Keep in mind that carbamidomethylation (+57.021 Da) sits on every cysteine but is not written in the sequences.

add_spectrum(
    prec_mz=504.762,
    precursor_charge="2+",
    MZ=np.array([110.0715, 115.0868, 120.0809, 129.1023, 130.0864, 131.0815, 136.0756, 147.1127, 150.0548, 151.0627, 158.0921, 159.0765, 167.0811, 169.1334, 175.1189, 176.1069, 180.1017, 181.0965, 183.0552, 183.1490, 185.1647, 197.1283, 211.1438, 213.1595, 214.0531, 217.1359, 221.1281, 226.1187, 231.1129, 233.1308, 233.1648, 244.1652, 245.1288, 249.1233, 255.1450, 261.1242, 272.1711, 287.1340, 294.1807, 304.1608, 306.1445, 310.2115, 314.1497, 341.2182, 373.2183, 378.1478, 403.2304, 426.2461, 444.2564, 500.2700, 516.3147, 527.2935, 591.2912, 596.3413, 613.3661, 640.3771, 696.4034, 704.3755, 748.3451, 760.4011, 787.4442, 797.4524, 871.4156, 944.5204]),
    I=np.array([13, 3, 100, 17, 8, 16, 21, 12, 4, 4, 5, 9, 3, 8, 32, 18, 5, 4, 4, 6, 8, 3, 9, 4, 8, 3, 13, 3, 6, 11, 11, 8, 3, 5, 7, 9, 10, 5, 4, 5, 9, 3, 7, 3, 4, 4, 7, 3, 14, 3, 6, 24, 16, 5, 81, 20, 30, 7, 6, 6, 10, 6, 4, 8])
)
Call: FTM(ox)PLVER 0.99
Calculated mass: 1007.5110 Da | Matched intensity: 45% | Backbone bonds with an ion: 6 of 7 | Precursor neutral mass: 1007.509 Da | Order taken from the database: F1-T2
Peak identities: imm. F 120.08; y5 613.37; y1 175.12; y6-CH4SO 696.40; a2 221.13; y3 403.23; y6 760.40; y4 516.31; b2-H2O 231.11; y7-CH4SO 797.45; y5-NH3 596.34; b2 249.12; y2-NH3 287.13; y2 304.16; y1-NH3 158.09; b3-H2O 378.15; internal PLV 310.21

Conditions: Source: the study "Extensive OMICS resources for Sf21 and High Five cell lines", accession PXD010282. Organisms in this study: Spodoptera frugiperda and Trichoplusia ni. Conditions of this sample: strain: Sf21; material: cells; extract: tryptic peptides, high pH reversed-phase prefractionated; method: MaxQuant Andromeda peak list, HCD FTMS. The sample was digested using trypsin. The peak lists were processed by MaxQuant, which moves fragments of known charge to their 1+ m/z.